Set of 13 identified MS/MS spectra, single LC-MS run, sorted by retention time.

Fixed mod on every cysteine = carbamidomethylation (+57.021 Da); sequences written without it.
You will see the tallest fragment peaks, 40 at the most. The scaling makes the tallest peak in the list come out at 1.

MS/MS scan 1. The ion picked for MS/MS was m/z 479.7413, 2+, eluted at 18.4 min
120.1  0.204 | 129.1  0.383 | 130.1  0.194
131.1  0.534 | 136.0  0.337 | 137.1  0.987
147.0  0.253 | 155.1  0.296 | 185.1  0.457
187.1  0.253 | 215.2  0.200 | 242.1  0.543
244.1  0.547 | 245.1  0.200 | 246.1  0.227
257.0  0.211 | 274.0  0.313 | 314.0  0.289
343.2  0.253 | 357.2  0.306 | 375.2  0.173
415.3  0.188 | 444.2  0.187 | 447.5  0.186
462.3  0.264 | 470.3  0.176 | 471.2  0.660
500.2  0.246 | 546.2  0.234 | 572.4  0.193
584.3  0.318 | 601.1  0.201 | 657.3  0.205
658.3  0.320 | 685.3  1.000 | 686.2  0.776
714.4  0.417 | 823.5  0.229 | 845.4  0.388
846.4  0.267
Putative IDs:
  LCTLNDSK(+8.01)	secure, 99%
Mods: a heavy SILAC label on K8 | Precursor error: -0.0 ppm | Taxon: Saccharomyces cerevisiae
Assignments:
- y1+, 155.1
- y2+, 242.1
- y3+, 357.2
- y4+, 471.2
- y5+, 584.3
- y6+, 685.3
- y6++, 343.2
- y7+, 845.4
- b2+, 274.0
- b3+, 375.2
- y1-H2O+, 137.1
- b4-H2O+, 470.3
- a2+, 246.1
- y7+ M+1, 846.4

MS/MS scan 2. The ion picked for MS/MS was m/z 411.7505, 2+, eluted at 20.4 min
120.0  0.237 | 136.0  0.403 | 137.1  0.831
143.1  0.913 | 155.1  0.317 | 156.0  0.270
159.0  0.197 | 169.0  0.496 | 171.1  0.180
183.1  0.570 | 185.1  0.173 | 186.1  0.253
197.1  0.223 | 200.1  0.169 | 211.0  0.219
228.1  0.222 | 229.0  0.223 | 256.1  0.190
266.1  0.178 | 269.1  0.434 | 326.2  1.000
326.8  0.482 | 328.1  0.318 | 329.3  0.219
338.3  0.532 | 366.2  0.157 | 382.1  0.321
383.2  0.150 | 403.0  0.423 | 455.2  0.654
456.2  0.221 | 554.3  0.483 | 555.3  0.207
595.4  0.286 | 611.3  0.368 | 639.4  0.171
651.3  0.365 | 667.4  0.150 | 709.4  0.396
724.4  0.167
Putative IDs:
  INNVLNK(+8.01)	secure, 99%
Mods: a heavy SILAC label on K7 | Precursor error: +1.7 ppm | Taxon: Saccharomyces cerevisiae
Assignments:
- y1+, 155.1
- y2+, 269.1
- y3+, 382.1
- y5+, 595.4
- y6+, 709.4
- b2+, 228.1
- b5+, 554.3
- y1-H2O+, 137.1
- b2-NH3+, 211.0
- a2+, 200.1
- prec-H2O++, 403.0
- b5+ M+1, 555.3

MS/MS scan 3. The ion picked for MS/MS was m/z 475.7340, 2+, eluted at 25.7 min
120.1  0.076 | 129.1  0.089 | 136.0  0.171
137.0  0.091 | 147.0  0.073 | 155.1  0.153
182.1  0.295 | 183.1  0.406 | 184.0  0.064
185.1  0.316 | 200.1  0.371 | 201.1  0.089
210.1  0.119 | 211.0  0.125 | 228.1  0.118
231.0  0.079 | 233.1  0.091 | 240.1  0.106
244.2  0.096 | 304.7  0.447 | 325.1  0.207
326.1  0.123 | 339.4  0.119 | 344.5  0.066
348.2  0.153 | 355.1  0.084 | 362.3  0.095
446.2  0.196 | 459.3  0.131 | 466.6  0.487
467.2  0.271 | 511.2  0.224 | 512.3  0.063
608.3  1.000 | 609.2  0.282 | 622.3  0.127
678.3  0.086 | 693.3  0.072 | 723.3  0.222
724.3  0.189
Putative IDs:
  QVDPYYR(+10.01)	secure, 99%
Mods: a heavy SILAC label on R7 | Precursor error: +0.2 ppm | Taxon: Saccharomyces cerevisiae
Assignments:
- y1+, 185.1
- y2+, 348.2
- y3+, 511.2
- y4+, 608.3
- y4++, 304.7
- y5+, 723.3
- y5++, 362.3
- b2+, 228.1
- b2-H2O+, 210.1
- b2-NH3+, 211.0
- b3-H2O+, 325.1
- a2+, 200.1
- prec-H2O++, 466.6
- imm Y, 136.0
- y3+ M+1, 512.3
- y4+ M+1, 609.2

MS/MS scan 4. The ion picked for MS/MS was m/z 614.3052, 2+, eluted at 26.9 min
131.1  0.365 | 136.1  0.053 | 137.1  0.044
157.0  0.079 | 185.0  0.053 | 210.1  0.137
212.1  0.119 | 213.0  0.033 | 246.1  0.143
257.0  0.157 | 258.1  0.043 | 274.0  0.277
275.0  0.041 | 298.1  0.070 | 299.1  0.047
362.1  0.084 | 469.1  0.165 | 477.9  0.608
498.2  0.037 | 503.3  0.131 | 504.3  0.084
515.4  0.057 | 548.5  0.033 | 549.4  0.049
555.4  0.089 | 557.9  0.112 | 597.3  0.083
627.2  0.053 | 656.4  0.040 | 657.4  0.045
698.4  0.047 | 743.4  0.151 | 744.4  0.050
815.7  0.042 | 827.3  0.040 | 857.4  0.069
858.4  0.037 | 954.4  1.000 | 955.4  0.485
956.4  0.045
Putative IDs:
  LCPNSTGAELR(+10.01)	secure, 99%
Mods: a heavy SILAC label on R11 | Precursor error: +0.5 ppm | Taxon: Saccharomyces cerevisiae
Assignments:
- y1+, 185.0
- y2+, 298.1
- y4+, 498.2
- y5+, 555.4
- y7+, 743.4
- y8+, 857.4
- y9+, 954.4
- y9++, 477.9
- y10++, 557.9
- b2+, 274.0
- b2-NH3+, 257.0
- a2+, 246.1
- y7+ M+1, 744.4
- y8+ M+1, 858.4
- y9+ M+1, 955.4

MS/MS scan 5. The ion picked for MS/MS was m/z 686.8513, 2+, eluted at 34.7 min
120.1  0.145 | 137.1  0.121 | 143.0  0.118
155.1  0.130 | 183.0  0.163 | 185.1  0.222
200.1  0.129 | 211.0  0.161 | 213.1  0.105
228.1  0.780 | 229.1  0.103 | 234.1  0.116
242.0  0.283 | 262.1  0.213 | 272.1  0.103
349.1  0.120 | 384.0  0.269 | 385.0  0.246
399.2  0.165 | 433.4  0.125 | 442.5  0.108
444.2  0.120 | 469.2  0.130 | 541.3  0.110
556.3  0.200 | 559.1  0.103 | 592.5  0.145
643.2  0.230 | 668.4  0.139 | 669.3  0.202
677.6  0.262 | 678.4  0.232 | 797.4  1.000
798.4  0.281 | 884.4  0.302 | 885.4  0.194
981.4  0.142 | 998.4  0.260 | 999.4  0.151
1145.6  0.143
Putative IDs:
  LNFNSPGSSGGISK(+8.01)	secure, 99%
Mods: a heavy SILAC label on K14 | Precursor error: +0.5 ppm | Taxon: Saccharomyces cerevisiae
Assignments:
- y1+, 155.1
- y2+, 242.0
- y5+, 469.2
- y6+, 556.3
- y7+, 643.2
- y9+, 797.4
- y9++, 399.2
- y10+, 884.4
- y11+, 998.4
- y12+, 1145.6
- b2+, 228.1
- y1-H2O+, 137.1
- y11-NH3+, 981.4
- b2-NH3+, 211.0
- b5-NH3+, 559.1
- a2+, 200.1
- prec-H2O++, 677.6
- imm F, 120.1
- y9+ M+1, 798.4
- y10+ M+1, 885.4
- y11+ M+1, 999.4

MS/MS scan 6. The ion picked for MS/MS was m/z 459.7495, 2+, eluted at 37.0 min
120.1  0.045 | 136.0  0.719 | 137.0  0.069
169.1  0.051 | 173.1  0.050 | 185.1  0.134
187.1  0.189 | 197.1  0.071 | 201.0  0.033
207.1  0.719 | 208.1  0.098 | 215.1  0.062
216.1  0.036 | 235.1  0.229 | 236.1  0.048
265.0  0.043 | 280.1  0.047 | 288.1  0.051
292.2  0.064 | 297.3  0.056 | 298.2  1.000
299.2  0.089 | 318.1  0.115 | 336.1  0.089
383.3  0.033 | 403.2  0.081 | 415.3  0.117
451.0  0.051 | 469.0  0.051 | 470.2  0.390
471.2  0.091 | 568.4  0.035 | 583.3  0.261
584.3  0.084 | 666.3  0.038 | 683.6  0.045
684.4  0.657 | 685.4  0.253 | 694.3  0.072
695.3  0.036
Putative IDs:
  AYTIGDIR(+10.01)	secure, 99%
Mods: a heavy SILAC label on R8 | Precursor error: -0.2 ppm | Taxon: Saccharomyces cerevisiae
Assignments:
- y1+, 185.1
- y2+, 298.2
- y4+, 470.2
- y5+, 583.3
- y5++, 292.2
- y6+, 684.4
- b2+, 235.1
- b3+, 336.1
- y2-H2O+, 280.1
- y6-H2O+, 666.3
- y7-H2O++, 415.3
- b3-H2O+, 318.1
- a2+, 207.1
- imm Y, 136.0
- y4+ M+1, 471.2
- y5+ M+1, 584.3
- y6+ M+1, 685.4

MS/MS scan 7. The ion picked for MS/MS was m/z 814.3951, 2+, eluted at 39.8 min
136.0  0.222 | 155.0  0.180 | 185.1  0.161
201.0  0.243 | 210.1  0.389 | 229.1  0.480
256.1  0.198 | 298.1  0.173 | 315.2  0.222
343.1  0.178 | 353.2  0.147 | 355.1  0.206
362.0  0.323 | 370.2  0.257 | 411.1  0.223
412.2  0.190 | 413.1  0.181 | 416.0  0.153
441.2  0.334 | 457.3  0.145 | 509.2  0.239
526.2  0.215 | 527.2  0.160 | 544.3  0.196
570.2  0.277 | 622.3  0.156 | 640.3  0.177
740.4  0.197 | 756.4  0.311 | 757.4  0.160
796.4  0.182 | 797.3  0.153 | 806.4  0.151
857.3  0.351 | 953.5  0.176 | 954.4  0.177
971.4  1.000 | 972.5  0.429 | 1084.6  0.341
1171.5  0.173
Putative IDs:
  IDNNSINTWEANTK(+8.01)	secure, 99%
Mods: a heavy SILAC label on K14 | Precursor error: +1.7 ppm | Taxon: Saccharomyces cerevisiae
Assignments:
- y1+, 155.0
- y2+, 256.1
- y3+, 370.2
- y4+, 441.2
- y5+, 570.2
- y6+, 756.4
- y7+, 857.3
- y8+, 971.4
- y9+, 1084.6
- y10+, 1171.5
- b2+, 229.1
- b3+, 343.1
- b4+, 457.3
- b5+, 544.3
- y3-NH3+, 353.2
- y8-H2O+, 953.5
- y8-NH3+, 954.4
- b5-H2O+, 526.2
- b6-NH3+, 640.3
- a2+, 201.0
- a3+, 315.2
- prec-NH3++, 806.4
- y6+ M+1, 757.4
- y8+ M+1, 972.5

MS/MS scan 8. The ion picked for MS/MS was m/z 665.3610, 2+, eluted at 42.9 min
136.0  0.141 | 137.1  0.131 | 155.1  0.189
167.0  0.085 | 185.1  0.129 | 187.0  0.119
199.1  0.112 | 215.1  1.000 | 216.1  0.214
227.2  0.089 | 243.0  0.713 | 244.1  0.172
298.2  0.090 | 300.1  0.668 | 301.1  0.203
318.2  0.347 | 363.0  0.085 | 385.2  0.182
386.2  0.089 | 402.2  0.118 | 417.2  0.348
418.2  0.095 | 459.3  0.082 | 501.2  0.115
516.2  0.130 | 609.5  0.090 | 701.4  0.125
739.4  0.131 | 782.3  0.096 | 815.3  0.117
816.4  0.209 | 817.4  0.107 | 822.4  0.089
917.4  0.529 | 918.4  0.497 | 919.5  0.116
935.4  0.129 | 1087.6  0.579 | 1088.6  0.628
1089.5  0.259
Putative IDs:
  IEGLTDNAVVYK(+8.01)	secure, 99%
Mods: a heavy SILAC label on K12 | Precursor error: +0.5 ppm | Taxon: Saccharomyces cerevisiae
Assignments:
- y1+, 155.1
- y2+, 318.2
- y3+, 417.2
- y4+, 516.2
- y6+, 701.4
- y7+, 816.4
- y8+, 917.4
- y8++, 459.3
- y10+, 1087.6
- b2+, 243.0
- b3+, 300.1
- a2+, 215.1
- a4+, 385.2
- imm Y, 136.0
- y3+ M+1, 418.2
- y7+ M+1, 817.4

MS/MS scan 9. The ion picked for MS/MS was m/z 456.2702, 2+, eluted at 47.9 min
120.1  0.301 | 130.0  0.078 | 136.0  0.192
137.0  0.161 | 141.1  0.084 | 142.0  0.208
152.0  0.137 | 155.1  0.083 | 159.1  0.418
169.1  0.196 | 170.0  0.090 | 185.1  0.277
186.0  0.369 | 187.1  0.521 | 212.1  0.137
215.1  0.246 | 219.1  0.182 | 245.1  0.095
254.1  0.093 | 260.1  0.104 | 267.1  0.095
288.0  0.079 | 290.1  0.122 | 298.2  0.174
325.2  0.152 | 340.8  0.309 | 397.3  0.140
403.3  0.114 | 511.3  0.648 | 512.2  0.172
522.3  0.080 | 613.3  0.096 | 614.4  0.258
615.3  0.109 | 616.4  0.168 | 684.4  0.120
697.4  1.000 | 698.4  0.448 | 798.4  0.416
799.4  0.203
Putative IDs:
  LTWNVLR(+10.01)	secure, 99%
Mods: a heavy SILAC label on R7 | Precursor error: -0.6 ppm | Taxon: Saccharomyces cerevisiae
Assignments:
- y1+, 185.1
- y2+, 298.2
- y3+, 397.3
- y4+, 511.3
- y5+, 697.4
- y6+, 798.4
- b2+, 215.1
- b5+, 614.4
- a2+, 187.1
- imm W, 159.1
- y4+ M+1, 512.2
- b5+ M+1, 615.3
- y5+ M+1, 698.4
- y6+ M+1, 799.4

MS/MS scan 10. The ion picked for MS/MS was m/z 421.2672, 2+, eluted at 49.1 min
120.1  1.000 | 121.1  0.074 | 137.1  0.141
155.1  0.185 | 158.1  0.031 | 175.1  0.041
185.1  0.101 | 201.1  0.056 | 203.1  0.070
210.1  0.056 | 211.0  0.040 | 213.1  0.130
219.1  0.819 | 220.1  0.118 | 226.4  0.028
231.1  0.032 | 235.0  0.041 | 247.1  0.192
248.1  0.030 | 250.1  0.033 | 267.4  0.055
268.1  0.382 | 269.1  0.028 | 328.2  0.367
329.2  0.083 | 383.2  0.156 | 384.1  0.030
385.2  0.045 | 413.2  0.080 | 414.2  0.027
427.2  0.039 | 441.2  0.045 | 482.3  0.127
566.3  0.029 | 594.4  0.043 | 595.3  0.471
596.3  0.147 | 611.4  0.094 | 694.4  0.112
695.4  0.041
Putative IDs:
  FVLVDIK(+8.01)	secure, 99%
Mods: a heavy SILAC label on K7 | Precursor error: -0.2 ppm | Taxon: Saccharomyces cerevisiae
Assignments:
- y1+, 155.1
- y2+, 268.1
- y3+, 383.2
- y4+, 482.3
- y5+, 595.3
- y6+, 694.4
- b2+, 247.1
- y1-H2O+, 137.1
- y2-H2O+, 250.1
- b4-H2O+, 441.2
- a2+, 219.1
- prec-NH3++, 413.2
- y3+ M+1, 384.1
- y5+ M+1, 596.3
- y6+ M+1, 695.4

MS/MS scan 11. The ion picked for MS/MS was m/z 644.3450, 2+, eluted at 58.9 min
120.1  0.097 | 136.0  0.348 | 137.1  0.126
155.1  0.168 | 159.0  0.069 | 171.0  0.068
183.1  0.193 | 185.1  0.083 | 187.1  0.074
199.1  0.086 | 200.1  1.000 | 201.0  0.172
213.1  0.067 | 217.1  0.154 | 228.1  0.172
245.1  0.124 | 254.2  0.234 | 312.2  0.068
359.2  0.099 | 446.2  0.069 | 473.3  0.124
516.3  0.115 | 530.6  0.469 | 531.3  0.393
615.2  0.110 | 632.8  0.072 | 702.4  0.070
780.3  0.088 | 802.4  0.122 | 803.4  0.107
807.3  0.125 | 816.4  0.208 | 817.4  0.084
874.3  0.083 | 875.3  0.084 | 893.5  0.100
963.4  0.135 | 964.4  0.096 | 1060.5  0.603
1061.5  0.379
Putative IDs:
  NLPFNSVFDVK(+8.01)	secure, 99%
Mods: a heavy SILAC label on K11 | Precursor error: +0.3 ppm | Taxon: Saccharomyces cerevisiae
Assignments:
- y1+, 155.1
- y2+, 254.2
- y4+, 516.3
- y5+, 615.2
- y6+, 702.4
- y7+, 816.4
- y8+, 963.4
- y9+, 1060.5
- y9++, 530.6
- b2+, 228.1
- y8-H2O++, 473.3
- a2+, 200.1
- imm F, 120.1
- y7+ M+1, 817.4
- y8+ M+1, 964.4
- y9+ M+1, 1061.5

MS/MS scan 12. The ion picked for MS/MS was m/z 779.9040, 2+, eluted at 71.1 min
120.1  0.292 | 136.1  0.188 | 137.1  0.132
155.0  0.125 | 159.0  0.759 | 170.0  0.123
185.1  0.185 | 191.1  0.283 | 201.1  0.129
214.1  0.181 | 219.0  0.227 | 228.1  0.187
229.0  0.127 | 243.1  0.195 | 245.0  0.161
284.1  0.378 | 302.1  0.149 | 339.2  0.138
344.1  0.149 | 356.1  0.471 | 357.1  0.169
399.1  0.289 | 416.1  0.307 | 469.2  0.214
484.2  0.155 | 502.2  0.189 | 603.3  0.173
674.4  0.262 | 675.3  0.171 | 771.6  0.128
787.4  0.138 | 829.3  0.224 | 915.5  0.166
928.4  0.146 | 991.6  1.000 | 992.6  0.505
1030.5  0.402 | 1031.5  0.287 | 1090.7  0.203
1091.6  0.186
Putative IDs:
  WNDIDQIATSLFK(+8.01)	secure, 99%
Mods: a heavy SILAC label on K13 | Precursor error: +1.0 ppm | Taxon: Saccharomyces cerevisiae
Assignments:
- y1+, 155.0
- y2+, 302.1
- y4+, 502.2
- y5+, 603.3
- y6+, 674.4
- y7+, 787.4
- y8+, 915.5
- y9+, 1030.5
- b3+, 416.1
- b3-NH3+, 399.1
- a8+, 928.4
- b2-NH3+ or y2-H2O+, 284.1
- imm F, 120.1
- y9+ M+1, 1031.5

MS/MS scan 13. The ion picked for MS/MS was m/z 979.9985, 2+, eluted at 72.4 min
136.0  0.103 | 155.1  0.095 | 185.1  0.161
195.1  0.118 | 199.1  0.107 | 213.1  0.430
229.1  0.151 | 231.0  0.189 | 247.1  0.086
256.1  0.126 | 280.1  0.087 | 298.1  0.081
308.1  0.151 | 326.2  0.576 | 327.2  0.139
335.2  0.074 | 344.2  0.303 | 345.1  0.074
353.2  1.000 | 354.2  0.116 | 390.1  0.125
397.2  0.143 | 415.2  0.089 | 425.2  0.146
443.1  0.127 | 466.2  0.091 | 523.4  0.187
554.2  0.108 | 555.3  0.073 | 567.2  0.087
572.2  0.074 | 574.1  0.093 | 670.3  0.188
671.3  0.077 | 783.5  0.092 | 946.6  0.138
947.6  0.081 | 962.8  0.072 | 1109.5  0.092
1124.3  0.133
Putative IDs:
  ETLVEYDYYLFGIPTK(+8.01)	secure, 99%
Mods: a heavy SILAC label on K16 | Precursor error: +1.0 ppm | Taxon: Saccharomyces cerevisiae
Assignments:
- y1+, 155.1
- y2+, 256.1
- y3+, 353.2
- y4+, 466.2
- y5+, 523.4
- y6+, 670.3
- y7+, 783.5
- y8+, 946.6
- y9+, 1109.5
- b2+, 231.0
- b3+, 344.2
- b4+, 443.1
- b5+, 572.2
- y3-H2O+, 335.2
- b2-H2O+, 213.1
- b3-H2O+, 326.2
- b4-H2O+, 425.2
- b5-H2O+, 554.2
- a4+, 415.2
- imm Y, 136.0
- y3+ M+1, 354.2
- y6+ M+1, 671.3
- y8+ M+1, 947.6

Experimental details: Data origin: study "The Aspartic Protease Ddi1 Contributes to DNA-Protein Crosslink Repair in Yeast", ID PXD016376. Source species: Saccharomyces cerevisiae. Chromatin pellets in 8 M urea, reduced/alkylated, Benzonase plus LysC then trypsin digestion, C18 desalting; 50 cm C18 nano-LC (nLC1000) on Orbitrap Fusion, HCD/EThcD fragmentation, ion-trap MS/MS, SILAC quantification. Sample conditions: material: chromatin fraction. The digest was prepared with trypsin. The fragmentation method was HCD, and the measurements were made on Orbitrap Fusion. The fragment scans are low resolution (about ±0.5 m/z).